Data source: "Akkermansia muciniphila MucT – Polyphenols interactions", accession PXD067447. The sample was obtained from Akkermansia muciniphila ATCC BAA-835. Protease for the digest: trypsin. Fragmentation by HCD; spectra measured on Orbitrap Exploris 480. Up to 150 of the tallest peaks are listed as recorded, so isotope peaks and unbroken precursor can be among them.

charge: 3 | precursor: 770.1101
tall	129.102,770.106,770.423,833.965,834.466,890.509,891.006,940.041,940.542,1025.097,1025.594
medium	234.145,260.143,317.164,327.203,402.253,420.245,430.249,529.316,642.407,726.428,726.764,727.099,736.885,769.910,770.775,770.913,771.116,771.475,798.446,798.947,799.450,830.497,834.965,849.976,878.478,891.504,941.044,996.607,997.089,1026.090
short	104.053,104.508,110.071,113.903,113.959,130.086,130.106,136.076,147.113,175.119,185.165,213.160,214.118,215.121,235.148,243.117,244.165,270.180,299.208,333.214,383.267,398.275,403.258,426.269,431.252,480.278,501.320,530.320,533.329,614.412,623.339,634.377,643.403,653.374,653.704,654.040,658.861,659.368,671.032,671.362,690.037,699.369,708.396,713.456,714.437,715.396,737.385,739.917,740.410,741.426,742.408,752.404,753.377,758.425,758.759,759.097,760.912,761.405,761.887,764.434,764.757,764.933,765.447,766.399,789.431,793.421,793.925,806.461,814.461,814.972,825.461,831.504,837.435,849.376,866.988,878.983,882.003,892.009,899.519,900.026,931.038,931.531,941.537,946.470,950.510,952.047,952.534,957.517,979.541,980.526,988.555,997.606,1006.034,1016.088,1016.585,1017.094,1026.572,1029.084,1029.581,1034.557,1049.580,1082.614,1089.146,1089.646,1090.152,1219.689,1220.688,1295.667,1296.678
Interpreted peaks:
m/z 147.113: y1+
m/z 234.145: y2+
m/z 333.214: y3+
m/z 420.245: y4+
m/z 533.329: y5+
m/z 634.377: y6+
m/z 830.497: y8+
m/z 741.426: y14++
m/z 798.446: y16++
m/z 833.965: y17++
m/z 890.509: y18++
m/z 940.041: y19++
m/z 1025.097: y21++
m/z 1089.146: y22++
m/z 726.428: y22+++
m/z 260.143: b2+
m/z 317.164: b3+
m/z 430.249: b4+
m/z 529.316: b5+
m/z 642.407: b6+
m/z 739.917: b15++
m/z 988.555: b20++
m/z 129.102: y1-H2O+
m/z 130.086: y1-NH3+
m/z 931.038: y19-H2O++
m/z 931.531: y19-NH3++
m/z 1016.088: y21-H2O++
m/z 243.117: b2-NH3+
m/z 1029.084: b21-H2O++
m/z 402.253: a4+
m/z 501.320: a5+
m/z 764.434: precursor-NH3+++
m/z 770.106: precursor+++
m/z 185.165: internal-IV-CO
m/z 213.160: internal-IV
m/z 270.180: internal-GIV
m/z 299.208: internal-KGI
m/z 383.267: internal-GIVL
m/z 398.275: internal-KGIV
m/z 104.053: imm(M)
m/z 110.071: imm(H)
m/z 130.106: y1-H2O+ isotope
m/z 235.148: y2+ isotope
m/z 403.258: a4+ isotope
m/z 431.252: b4+ isotope
m/z 530.320: b5+ isotope
m/z 726.764: y22+++ isotope
m/z 727.099: y22+++ 2nd isotope
m/z 798.947: y16++ isotope
m/z 799.450: y16++ 2nd isotope
m/z 831.504: y8+ isotope
m/z 834.466: y17++ isotope
m/z 834.965: y17++ 2nd isotope
m/z 891.006: y18++ isotope
m/z 891.504: y18++ 2nd isotope
m/z 892.009: y18++ 3rd isotope
m/z 940.542: y19++ isotope
m/z 941.044: y19++ 2nd isotope
m/z 941.537: y19++ 3rd isotope
m/z 1016.585: y21-H2O++ isotope
m/z 1017.094: y21-H2O++ 2nd isotope
m/z 1025.594: y21++ isotope
m/z 1026.090: y21++ 2nd isotope
m/z 1029.581: b21-H2O++ isotope
m/z 1089.646: y22++ isotope
m/z 1090.152: y22++ 2nd isotope
Interpretation: MKGIVLAGGSGTRLHPVTLSVSK
Estimated confidence: 0.99
Calculated monoisotopic mass: 2307.3097 Da
Precursor mass error: -0.5 ppm
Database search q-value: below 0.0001
Taxon: Akkermansia muciniphila
Order not fixed by the main ion series: S10-H15, P16-V17